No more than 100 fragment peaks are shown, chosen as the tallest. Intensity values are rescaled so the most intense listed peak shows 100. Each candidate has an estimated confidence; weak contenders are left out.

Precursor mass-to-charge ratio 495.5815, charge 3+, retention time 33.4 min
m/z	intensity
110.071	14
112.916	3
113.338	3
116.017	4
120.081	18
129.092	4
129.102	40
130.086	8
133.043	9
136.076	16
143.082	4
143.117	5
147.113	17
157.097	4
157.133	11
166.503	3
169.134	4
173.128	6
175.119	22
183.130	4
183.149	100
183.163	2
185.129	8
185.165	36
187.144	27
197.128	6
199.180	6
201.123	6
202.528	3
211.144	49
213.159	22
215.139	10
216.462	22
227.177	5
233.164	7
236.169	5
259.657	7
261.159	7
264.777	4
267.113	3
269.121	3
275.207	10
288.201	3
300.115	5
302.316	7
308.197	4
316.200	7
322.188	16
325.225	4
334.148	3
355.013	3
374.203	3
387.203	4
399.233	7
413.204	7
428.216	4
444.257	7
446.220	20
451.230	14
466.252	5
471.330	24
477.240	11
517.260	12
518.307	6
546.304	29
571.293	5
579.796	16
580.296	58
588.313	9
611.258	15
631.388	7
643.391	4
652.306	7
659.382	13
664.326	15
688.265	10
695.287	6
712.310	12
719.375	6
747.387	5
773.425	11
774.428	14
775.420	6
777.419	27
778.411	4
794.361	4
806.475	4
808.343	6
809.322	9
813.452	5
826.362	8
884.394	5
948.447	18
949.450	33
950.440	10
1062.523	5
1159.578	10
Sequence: IREFINTC(cam)EFR (confidence 99%)
Modified residues: carbamidomethylation on C8 | Chemical formula: C65H101N19O19S | Calculated mass: 1483.7242 Da | Error: -1.0 ppm | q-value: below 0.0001 | Neutral mass: 1483.723 Da | Residues the ladder does not order: I1-E3
Fragment annotation: Imm-F 120.081 | Imm-C(cam) 133.043 | y1 175.119 | y2 322.188 | b3 399.233 | y3 451.230 | a4 518.307 | b4 546.304 | y4 611.258 | b5 659.382 | y5-NH3 695.287 | y5 712.310 | b6 773.425 | y6-H2O 808.343 | y6-NH3 809.322 | y6 826.362

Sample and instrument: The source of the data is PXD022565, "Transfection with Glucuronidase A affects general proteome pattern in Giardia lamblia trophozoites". The sample was prepared from Giardia duodenalis assemblage B. Peptides were produced with trypsin as the protease. The mass spectrometer used was Q Exactive HF, with HCD as the fragmentation method.